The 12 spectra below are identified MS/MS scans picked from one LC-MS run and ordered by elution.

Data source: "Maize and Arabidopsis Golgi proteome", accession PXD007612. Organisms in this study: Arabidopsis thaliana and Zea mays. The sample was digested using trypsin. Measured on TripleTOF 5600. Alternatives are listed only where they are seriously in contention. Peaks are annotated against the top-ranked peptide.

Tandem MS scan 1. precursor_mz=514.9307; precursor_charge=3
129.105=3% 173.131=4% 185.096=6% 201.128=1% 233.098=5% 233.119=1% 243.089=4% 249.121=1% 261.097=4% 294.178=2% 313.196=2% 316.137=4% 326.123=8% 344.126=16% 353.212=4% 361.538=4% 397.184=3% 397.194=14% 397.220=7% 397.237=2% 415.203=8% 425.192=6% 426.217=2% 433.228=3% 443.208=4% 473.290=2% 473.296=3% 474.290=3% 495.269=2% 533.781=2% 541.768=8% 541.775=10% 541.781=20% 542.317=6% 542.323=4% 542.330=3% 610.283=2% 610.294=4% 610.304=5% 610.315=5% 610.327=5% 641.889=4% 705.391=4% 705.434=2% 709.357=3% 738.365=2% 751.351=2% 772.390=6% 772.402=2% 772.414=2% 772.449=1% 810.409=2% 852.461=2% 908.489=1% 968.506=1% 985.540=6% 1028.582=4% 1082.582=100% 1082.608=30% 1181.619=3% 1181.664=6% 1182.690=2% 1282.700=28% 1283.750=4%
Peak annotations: int TV-CO at 173.131 | int PS at 185.096 | int TV at 201.128 | a2 at 233.098 | b2-H2O at 243.089 | b2 at 261.097 | b3-H2O at 344.126 | b8-NH3^2 at 426.217 | b4-H2O at 443.208 | y4 at 473.290 | int PGRPS at 495.269 | y10^2 at 541.781 | int PGRPSD at 610.304 | y7 at 772.390 | y9-NH3 at 968.506 | y9 at 985.540 | y10 at 1082.582 | y11 at 1181.619 | y12 at 1282.700
Interpretation: EMTVPGRPSDQLGR - probable, 90%
Modifications: none
Precursor error: +5.3 ppm
Stretches of unproven order: E1-M2, G6-R7, P8-D10, Q11-R14

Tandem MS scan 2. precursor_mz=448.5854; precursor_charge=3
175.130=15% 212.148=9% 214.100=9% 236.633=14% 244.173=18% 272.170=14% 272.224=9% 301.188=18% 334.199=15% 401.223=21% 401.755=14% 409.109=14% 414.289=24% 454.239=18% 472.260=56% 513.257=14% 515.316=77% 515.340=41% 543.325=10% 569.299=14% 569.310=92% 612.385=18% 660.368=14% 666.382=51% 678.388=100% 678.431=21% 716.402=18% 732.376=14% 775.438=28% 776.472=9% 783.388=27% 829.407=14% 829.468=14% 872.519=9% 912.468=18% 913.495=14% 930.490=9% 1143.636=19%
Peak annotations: b4^2 at 236.633 | y2 at 244.173 | int TLG at 272.170 | y3 at 301.188 | y4 at 414.289 | b4-H2O at 454.239 | b4 at 472.260 | b9-H2O^2 at 513.257 | y5 at 515.316 | b5 at 569.299 | y6-H2O at 660.368 | b6 at 666.382 | y6 at 678.388 | y7 at 775.438 | b7 at 829.407 | y8 at 872.519 | b8-H2O at 912.468 | b8 at 930.490 | y10 at 1143.636
Interpretation: SLRDPPYTLGPK - confident, 99%
Modifications: none
Precursor error: +7.3 ppm
Stretches of unproven order: S1-L2, R3-D4, P11-K12

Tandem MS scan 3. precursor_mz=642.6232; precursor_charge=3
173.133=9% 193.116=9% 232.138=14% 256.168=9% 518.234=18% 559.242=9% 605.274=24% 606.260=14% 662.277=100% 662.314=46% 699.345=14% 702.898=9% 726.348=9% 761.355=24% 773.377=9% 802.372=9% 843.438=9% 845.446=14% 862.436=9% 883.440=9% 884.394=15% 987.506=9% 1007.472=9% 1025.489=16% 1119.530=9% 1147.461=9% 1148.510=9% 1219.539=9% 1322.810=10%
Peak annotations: a2 at 173.133 | y2 at 232.138 | y5 at 518.234 | y6 at 605.274 | y7 at 662.277 | y8 at 761.355 | b9-NH3 at 884.394 | y10-H2O at 1007.472 | y10 at 1025.489 | b11-H2O at 1147.461 | b11-NH3 at 1148.510
Interpretation: SLNDGDAVEYTVGSGNDGR - probable, 90%
Modifications: none
Precursor error: +4.1 ppm
Stretches of unproven order: S1-E9, Y10-T11, G15-D17, G18-R19

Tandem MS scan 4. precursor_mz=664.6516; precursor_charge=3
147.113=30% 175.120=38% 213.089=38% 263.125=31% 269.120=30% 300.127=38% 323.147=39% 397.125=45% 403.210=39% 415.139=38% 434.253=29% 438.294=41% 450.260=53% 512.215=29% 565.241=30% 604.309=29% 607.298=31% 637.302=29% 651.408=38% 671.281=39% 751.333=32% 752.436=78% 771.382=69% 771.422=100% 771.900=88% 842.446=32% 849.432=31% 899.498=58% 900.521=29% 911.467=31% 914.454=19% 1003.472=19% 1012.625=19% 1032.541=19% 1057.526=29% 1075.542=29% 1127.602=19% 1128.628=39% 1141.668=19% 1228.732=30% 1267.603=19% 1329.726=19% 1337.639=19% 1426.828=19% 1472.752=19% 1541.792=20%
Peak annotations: y1 at 147.113 | y7^2 at 450.260 | y5 at 651.408 | y6 at 752.436 | y13^2 at 771.382 | y7 at 899.498 | y8 at 1012.625 | y9 at 1141.668 | y11 at 1329.726 | y13 at 1541.792
Interpretation: ESSM(ox)PDTSELFTNVYKK - probable, 90%
Modifications: oxidation on M4
Precursor error: +6.8 ppm
Stretches of unproven order: E1-M4, P5-D6, T7-S8, N13-K16

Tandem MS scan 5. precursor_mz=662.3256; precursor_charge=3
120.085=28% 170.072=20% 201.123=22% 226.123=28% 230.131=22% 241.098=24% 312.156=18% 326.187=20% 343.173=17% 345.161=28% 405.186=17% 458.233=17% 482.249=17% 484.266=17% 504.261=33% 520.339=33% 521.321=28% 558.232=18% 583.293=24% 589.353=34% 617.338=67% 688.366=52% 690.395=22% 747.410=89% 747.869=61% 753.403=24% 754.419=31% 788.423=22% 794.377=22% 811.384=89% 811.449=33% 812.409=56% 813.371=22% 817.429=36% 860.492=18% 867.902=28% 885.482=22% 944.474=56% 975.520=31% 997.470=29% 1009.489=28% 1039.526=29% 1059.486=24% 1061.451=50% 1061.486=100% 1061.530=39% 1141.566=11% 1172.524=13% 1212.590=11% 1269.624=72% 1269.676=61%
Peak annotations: int LGSM(ox) at 405.186 | b4 at 504.261 | b5 at 617.338 | b6 at 688.366 | y6-CH4SO at 690.395 | y7-CH4SO at 747.410 | y7-NH3 at 794.377 | y7 at 811.384 | b7 at 817.429 | y8-CH4SO at 860.492 | y9-CH4SO at 975.520 | y9 at 1039.526 | b9 at 1061.486
Interpretation: KLDM(ox)LAEEDLGSM(ox)PYLK - probable, 90%
Modifications: oxidation on M4 and oxidation on M13
Precursor error: +0.8 ppm
Stretches of unproven order: K1-M4, G11-K17

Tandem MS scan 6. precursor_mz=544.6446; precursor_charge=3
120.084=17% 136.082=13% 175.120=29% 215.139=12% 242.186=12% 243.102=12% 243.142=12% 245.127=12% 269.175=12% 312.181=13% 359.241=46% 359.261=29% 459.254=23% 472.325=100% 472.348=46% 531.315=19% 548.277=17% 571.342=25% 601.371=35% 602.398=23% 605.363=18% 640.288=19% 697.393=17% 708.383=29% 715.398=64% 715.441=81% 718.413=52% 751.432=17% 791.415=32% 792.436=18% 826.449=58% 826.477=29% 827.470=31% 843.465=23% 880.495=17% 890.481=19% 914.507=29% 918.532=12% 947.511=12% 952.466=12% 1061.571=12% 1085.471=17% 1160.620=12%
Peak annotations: y1 at 175.120 | int TI at 215.139 | b2 at 242.186 | y3 at 359.241 | b8^2 at 459.254 | y4 at 472.325 | b5 at 571.342 | y5 at 601.371 | y6-H2O at 697.393 | y6 at 715.398 | b6 at 718.413 | y7-NH3 at 826.449 | y7 at 843.465 | y8 at 914.507 | y9 at 1061.571 | b10 at 1160.620
Interpretation: LKDTIFAQNELLAR - confident, 99%
Modifications: none
Precursor error: +4.7 ppm
Protein's organism: Zea mays
Stretches of unproven order: L1-K2, D3-I5, L12-A13

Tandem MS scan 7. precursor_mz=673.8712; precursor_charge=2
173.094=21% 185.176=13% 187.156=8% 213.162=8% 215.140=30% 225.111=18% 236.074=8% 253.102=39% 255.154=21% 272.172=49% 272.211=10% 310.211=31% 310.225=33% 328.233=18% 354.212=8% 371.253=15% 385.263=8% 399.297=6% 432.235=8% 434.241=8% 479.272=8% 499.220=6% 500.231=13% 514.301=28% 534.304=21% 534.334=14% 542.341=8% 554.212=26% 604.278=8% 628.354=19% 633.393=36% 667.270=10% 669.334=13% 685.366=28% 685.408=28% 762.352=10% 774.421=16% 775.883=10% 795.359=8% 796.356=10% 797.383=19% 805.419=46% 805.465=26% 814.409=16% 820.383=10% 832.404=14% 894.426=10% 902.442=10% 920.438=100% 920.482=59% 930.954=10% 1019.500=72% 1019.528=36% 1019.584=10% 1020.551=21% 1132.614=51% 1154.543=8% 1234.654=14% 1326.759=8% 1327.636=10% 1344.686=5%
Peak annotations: b2 at 215.140 | y2-NH3 at 255.154 | y2 at 272.172 | b3-H2O at 310.211 | b3 at 328.233 | y3-NH3 at 354.212 | y3 at 371.253 | y4 at 534.304 | b5 at 542.341 | y5 at 633.393 | y7 at 805.419 | y8-H2O at 902.442 | y8 at 920.438 | y9 at 1019.528 | y10 at 1132.614
Interpretation: LTLVDGDVYVPR - confident, 99%
Modifications: none
Precursor error: +2.7 ppm
Stretches of unproven order: L1-T2, G6-D7, P11-R12

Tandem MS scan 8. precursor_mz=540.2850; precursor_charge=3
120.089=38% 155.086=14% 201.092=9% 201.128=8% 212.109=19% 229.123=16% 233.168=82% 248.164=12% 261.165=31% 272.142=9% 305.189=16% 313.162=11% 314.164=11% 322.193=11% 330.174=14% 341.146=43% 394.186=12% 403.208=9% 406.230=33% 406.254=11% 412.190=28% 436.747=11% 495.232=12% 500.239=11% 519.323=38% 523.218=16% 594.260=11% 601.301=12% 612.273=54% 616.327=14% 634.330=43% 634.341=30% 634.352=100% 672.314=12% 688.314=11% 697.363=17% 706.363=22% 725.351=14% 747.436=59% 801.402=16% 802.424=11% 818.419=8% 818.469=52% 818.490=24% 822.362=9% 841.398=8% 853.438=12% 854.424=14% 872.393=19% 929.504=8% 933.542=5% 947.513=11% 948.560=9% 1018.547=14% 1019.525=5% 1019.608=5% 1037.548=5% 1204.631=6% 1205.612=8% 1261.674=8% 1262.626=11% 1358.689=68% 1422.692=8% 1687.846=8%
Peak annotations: int PG at 155.086 | int EA at 201.092 | int LD-CO at 201.128 | int LD at 229.123 | a2 at 233.168 | y2 at 248.164 | b2 at 261.165 | y3 at 305.189 | int DIT at 330.174 | int PGGE at 341.146 | y4 at 406.230 | int PGGEA at 412.190 | y5 at 519.323 | b6 at 601.301 | y6-H2O at 616.327 | y6 at 634.341 | b7 at 672.314 | y7 at 747.436 | b8 at 801.402 | y8 at 818.469 | b9-H2O at 854.424 | b9 at 872.393 | y9-H2O at 929.504 | y9 at 947.513 | y10 at 1018.547 | y12 at 1204.631 | y13 at 1261.674 | y14 at 1358.689
Interpretation: FLPGGEAEALDITGTK - confident, 99%
Modifications: none
Precursor error: +5.0 ppm
Stretches of unproven order: F1-L2, G5-E6, T15-K16

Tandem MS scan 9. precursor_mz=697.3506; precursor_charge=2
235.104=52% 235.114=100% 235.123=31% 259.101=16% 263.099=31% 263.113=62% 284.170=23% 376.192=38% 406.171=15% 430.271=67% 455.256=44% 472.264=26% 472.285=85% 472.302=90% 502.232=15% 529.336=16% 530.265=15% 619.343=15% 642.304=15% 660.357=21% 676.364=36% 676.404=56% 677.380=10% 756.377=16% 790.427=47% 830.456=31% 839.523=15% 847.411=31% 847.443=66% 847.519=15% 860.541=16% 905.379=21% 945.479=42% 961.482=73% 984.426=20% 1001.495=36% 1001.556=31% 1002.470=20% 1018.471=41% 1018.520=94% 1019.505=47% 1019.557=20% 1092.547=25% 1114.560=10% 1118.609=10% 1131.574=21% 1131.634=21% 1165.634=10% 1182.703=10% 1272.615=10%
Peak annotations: a2 at 235.104 | b2 at 263.099 | b3 at 376.192 | y4-NH3 at 455.256 | y4 at 472.285 | y5 at 619.343 | y6 at 676.364 | y7 at 790.427 | y8 at 847.443 | b9-NH3 at 905.379 | y9 at 961.482 | y10-NH3 at 1001.495 | b10-NH3 at 1002.470 | y10 at 1018.520 | y11-NH3 at 1114.560 | y11 at 1131.574
Interpretation: DFIGNGNGFPSLR - confident, 99%
Modifications: none
Precursor error: +5.8 ppm
Stretches of unproven order: D1-F2, P10-R13

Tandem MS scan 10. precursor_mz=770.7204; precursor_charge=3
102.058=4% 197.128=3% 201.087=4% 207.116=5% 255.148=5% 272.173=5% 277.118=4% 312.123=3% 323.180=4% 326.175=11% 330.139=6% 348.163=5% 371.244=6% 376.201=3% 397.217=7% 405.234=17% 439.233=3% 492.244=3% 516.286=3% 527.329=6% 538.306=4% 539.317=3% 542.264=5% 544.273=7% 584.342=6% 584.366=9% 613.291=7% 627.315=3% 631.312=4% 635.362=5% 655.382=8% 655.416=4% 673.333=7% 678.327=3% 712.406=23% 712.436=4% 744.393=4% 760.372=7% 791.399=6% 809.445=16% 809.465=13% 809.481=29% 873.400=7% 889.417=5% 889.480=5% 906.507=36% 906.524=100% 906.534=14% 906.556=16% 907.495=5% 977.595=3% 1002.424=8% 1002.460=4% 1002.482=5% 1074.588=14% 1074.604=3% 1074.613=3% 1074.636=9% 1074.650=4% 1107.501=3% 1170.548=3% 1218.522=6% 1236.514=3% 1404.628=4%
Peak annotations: int PV at 197.128 | int EA at 201.087 | a2 at 207.116 | y2-NH3 at 255.148 | y2 at 272.173 | int FE at 277.118 | int PVE at 326.175 | y3 at 371.244 | y9^2 at 405.234 | int PGAGGV at 439.233 | y5 at 527.329 | b5-H2O at 542.264 | int PVEAF at 544.273 | y6 at 584.342 | b6-H2O at 613.291 | b6 at 631.312 | y7 at 655.382 | y8 at 712.406 | b7-H2O at 760.372 | y9 at 809.465 | b8-H2O at 889.417 | y10-NH3 at 889.480 | y10 at 906.524 | y12 at 1074.604 | b10 at 1107.501 | b11-H2O at 1218.522 | b11 at 1236.514 | b13 at 1404.628
Interpretation: SFPVEAFEAEEPAPPGAGGVVPR - confident, 99%
Modifications: none
Precursor error: +2.8 ppm
Stretches of unproven order: S1-A6, F7-E10, P12-A13, G19-V20, P22-R23

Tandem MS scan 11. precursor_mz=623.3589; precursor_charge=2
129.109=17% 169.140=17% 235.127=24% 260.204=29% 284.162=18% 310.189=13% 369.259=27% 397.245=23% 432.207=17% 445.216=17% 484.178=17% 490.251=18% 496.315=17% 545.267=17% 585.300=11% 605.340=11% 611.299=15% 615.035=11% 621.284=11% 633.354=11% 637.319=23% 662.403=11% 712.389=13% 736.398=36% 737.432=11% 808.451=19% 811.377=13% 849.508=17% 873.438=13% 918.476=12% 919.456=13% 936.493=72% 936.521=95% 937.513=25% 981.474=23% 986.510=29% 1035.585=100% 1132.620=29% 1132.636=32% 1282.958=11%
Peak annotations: y2 at 260.204 | int PVS at 284.162 | b4 at 397.245 | y4 at 490.251 | int PVSLV at 496.315 | y5 at 637.319 | y6 at 736.398 | y8-H2O at 918.476 | y8-NH3 at 919.456 | y8 at 936.493 | b9 at 986.510 | y9 at 1035.585 | y10 at 1132.620
Interpretation: IPVSLVFDDIK - confident, 99%
Modifications: none
Precursor error: +1.3 ppm
Stretches of unproven order: I10-K11

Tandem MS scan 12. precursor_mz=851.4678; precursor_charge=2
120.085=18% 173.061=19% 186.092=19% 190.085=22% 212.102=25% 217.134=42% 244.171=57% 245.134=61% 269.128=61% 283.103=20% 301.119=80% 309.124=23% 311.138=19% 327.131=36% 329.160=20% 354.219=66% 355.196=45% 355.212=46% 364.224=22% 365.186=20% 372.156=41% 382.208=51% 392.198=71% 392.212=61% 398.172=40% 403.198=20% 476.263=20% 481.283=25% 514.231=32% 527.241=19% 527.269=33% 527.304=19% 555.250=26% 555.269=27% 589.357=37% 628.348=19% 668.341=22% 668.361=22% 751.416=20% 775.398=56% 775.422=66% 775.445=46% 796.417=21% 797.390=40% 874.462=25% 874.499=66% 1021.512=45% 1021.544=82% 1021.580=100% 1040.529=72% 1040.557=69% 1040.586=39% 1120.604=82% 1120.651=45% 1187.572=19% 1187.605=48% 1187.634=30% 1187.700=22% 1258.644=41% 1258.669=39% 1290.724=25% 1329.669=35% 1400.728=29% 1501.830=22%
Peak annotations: y4 at 476.263 | y5 at 589.357 | y14^2 at 751.416 | y7 at 775.398 | y8 at 874.462 | y9 at 1021.544 | y10 at 1120.604 | y12 at 1290.724 | y14 at 1501.830
Interpretation: TVPNGLVFVGELPFGR - probable, 90%
Modifications: none
Precursor error: -2.3 ppm
Stretches of unproven order: T1-V2, P3-N4, G5-L6, G10-E11, P13-R16